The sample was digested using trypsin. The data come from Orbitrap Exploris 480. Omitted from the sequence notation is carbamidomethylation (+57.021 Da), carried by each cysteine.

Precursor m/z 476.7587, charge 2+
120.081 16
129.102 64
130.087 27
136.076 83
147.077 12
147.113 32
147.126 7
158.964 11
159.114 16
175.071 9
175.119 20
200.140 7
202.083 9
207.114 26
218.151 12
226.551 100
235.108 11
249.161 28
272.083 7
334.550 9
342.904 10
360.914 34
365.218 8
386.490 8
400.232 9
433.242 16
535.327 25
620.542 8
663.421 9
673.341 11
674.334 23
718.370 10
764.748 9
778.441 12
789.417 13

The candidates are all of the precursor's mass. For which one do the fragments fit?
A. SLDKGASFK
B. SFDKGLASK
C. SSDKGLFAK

Which one? C, SSDKGLFAK. Matches (b and y ions) = 2 for A, 3 for B and 8 for C.

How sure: 0.99
Fragment matches:
Imm-F: 120.081
y_1-H2O: 129.102
y_1-NH3: 130.087
a_2: 147.077
y_1: 147.113
b_2: 175.071
y_2-H2O: 200.140
y_2: 218.151
y_3: 365.218
y_8++: 433.242
y_5: 535.327
y_6: 663.421
y_7: 778.441